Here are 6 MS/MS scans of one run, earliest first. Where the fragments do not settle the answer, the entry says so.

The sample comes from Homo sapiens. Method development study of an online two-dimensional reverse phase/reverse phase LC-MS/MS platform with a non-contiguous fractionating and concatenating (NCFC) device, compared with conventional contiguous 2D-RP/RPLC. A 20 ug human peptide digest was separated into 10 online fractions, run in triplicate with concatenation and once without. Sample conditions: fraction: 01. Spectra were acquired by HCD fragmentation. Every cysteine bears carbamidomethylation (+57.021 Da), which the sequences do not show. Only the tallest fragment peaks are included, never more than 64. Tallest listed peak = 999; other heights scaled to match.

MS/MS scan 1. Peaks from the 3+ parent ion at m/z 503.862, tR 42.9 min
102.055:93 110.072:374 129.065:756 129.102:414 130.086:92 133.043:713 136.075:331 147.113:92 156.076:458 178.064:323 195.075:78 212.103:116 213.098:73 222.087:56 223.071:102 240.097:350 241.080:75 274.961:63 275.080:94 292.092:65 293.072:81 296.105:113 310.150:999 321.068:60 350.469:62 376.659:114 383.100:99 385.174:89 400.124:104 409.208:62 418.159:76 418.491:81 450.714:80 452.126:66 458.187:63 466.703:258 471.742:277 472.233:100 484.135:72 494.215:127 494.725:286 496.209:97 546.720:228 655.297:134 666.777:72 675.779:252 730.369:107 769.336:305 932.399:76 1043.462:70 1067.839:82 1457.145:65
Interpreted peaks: 310.15 (y3), 133.04 (Imm-C(cam)), 156.08 (y1), 110.07 (Imm-H), 240.10 (b2-18), 136.08 (Imm-Y), 769.34 (y7), 466.70 (y8^2+), 546.72 (y9^2+), 655.30 (y6), 376.66 (y7-17^2+), 400.12 (b3-18), 275.08 (NC internal), 102.06 (a1), 385.17 (y7^2+), 293.07 (CC-28 internal), 418.49 (y10^3+ isotope), 932.40 (y8), 418.16 (y10^3+), 241.08 (b2-17), 213.10 (y2), 458.19 (y8-17^2+), 321.07 (CC internal)
Top hit: EQCCYNCGKPGH (99%)
Mods: only the fixed ones | Order not shown by the fragments: E1-Q2, C7-K9

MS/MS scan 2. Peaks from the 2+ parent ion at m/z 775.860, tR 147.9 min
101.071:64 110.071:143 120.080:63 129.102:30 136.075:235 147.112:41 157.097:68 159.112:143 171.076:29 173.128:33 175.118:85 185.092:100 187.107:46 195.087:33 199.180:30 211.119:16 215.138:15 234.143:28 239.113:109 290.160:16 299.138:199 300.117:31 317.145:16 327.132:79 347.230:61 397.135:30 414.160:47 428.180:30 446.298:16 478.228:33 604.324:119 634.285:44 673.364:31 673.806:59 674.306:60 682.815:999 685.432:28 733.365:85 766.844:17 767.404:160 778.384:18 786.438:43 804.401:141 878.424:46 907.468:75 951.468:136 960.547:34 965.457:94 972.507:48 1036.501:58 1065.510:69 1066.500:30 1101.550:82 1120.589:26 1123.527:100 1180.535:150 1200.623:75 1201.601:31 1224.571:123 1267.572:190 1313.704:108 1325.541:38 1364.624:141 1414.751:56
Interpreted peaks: 682.82 (y12^2+), 1267.57 (y11), 1180.54 (y10), 159.11 (a2), 804.40 (y7), 1364.62 (y12), 951.47 (y8), 604.32 (y5), 185.09 (PS internal), 733.37 (y6), 175.12 (y1), 1065.51 (y9), 157.10 (PS-28 internal), 120.08 (Imm-F), 674.31 (y12-17^2+), 673.81 (y12-18^2+), 414.16 (PSN[Deamidated]N internal), 187.11 (b2), 634.29 (y11^2+), 300.12 (PSN[Deamidated] internal)
Top hit: SVPSN[Deamidated]NFAEGCVLR (75%); or SVPSNN[Deamidated]FAEGCVLR (15%)

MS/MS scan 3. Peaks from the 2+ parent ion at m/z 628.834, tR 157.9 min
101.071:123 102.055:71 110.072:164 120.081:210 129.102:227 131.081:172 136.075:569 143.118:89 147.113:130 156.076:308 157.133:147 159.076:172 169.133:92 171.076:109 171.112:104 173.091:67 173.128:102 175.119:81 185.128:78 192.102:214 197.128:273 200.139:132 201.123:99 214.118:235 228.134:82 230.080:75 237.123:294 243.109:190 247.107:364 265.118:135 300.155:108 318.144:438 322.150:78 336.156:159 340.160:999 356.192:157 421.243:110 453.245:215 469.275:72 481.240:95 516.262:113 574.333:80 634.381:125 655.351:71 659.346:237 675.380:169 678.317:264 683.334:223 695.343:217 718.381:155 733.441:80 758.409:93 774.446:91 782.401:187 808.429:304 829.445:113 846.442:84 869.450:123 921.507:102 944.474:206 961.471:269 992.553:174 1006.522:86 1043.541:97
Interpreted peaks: 340.16 (y3), 136.08 (Imm-Y), 318.14 (b3-18), 247.11 (b2-18), 156.08 (y1), 808.43 (y7), 237.12 (a2), 678.32 (y6-17), 659.35 (b6-17), 695.34 (y6), 453.25 (y4), 243.11 (y2), 992.55 (y9), 110.07 (Imm-H), 336.16 (b3), 356.19 (LNQ internal), 157.13 (AI-28 internal), 265.12 (b2), 200.14 (LN-28 internal), 101.07 (Imm-Q), 921.51 (y8), 228.13 (LN internal), 322.15 (y3-18), 185.13 (AI internal), 469.28 (ILNQ internal), 173.09 (TA internal)
Top hit: YTAILNQIPSH (99%)
Mods: none | Order not shown by the fragments: Y1-T2, N6-Q7

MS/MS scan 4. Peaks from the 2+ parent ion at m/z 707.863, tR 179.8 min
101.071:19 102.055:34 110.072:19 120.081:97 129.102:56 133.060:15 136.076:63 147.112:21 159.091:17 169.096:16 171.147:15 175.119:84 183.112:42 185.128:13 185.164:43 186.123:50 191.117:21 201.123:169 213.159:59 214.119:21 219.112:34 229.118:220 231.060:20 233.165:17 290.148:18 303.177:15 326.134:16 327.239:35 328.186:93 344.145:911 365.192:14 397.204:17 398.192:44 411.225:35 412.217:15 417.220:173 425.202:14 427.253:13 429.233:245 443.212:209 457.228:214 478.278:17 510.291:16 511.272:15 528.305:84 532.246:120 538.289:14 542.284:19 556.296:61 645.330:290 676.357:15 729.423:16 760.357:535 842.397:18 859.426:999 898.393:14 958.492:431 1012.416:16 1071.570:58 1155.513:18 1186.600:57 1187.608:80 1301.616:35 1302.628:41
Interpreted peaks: 859.43 (y7), 344.15 (b3), 760.36 (y6), 958.49 (y8), 645.33 (y5), 429.23 (a4), 229.12 (b2), 457.23 (b4), 443.21 (DDLV internal), 417.22 (y3), 201.12 (a2), 532.25 (y4), 328.19 (DLV internal), 528.31 (a5), 175.12 (y1), 1187.61 (y10 isotope), 556.30 (b5), 213.16 (LV internal), 1071.57 (y9), 1186.60 (y10), 185.16 (LV-28 internal), 231.06 (DD internal), 101.07 (Imm-Q), 842.40 (y7-17), 326.13 (b3-18), 303.18 (y2), 538.29 (b5-18), 427.25 (DLVV internal)
Top hit: LDDLVVDLDNQR (99%)
Mods: none | Order not shown by the fragments: L1-D2

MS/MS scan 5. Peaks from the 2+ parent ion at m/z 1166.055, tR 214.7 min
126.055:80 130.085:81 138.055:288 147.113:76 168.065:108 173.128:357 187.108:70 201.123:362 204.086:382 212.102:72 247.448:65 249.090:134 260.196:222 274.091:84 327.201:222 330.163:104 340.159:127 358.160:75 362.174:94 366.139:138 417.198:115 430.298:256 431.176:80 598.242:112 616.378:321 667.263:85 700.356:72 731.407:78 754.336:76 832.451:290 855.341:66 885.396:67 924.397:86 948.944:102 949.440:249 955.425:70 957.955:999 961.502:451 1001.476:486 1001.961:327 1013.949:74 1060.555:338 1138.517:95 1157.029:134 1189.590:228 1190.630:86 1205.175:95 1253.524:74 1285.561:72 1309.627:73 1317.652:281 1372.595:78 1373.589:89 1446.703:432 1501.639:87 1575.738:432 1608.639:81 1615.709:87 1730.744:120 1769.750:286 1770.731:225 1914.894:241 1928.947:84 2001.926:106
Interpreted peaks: 957.96 (y16^2+), 1001.48 (y17^2+), 961.50 (y8), 1446.70 (y12), 1575.74 (y13), 201.12 (b2), 173.13 (a2), 1060.56 (y9), 616.38 (y5), 832.45 (y7), 1317.65 (y11), 430.30 (y4), 949.44 (y16-17^2+), 1914.89 (y16), 1189.59 (y10), 260.20 (y2), 1157.03 (precursor-18^2+), 340.16 (PNQ internal), 417.20 (b4), 598.24 (PNQEE internal), 2001.93 (y17), 330.16 (b3), 948.94 (y16-18^2+), 130.09 (y1-17), 731.41 (y6), 147.11 (y1), 358.16 (EVE internal), 1253.52 (b11-18), 212.10 (PN internal), 885.40 (b8)
Top hit: SIESPNQEEQEVETDWGLLK (99%)
Mods: none | Order not shown by the fragments: S1-I2, P5-Q7, G17-L18

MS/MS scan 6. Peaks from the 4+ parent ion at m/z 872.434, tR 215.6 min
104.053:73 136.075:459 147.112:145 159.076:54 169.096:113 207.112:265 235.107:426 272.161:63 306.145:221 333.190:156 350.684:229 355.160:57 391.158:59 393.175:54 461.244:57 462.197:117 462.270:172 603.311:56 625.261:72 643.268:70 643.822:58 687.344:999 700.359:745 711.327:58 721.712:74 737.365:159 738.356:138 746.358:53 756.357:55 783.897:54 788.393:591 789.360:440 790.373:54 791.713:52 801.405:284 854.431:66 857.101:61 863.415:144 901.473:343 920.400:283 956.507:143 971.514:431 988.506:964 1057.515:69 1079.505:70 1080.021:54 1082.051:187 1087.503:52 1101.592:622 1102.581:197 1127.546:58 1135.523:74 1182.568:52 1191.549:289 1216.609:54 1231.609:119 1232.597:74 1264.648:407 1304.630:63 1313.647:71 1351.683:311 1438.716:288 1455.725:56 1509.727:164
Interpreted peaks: 687.34 (y5), 988.51 (y8), 1101.59 (y9), 788.39 (y6), 136.08 (Imm-Y), 235.11 (YA internal), 1264.65 (y10), 901.47 (y7), 1351.68 (y11), 1438.72 (y12), 207.11 (YA-28 internal), 306.15 (YAA internal), 333.19 (y2), 147.11 (y1), 863.42 (y15-18^2+), 956.51 (b10), 355.16 (PEQ internal), 461.24 (y3), 159.08 (AS internal), 393.18 (YAAS internal)
Top hit: AKAGVETTTPSKQSNN[Deamidated]KYAASSYLSLTPEQWK (30%); or AKAGVETTTPSKQSN[Deamidated]NKYAASSYLSLTPEQWK (30%); or AKAGVETTTPSKQ[Deamidated]SNNKYAASSYLSLTPEQWK (20%); or AKAGVETTTPSKQSNNKYAASSYLSLTPEQWK picked at isotope +1 (10%)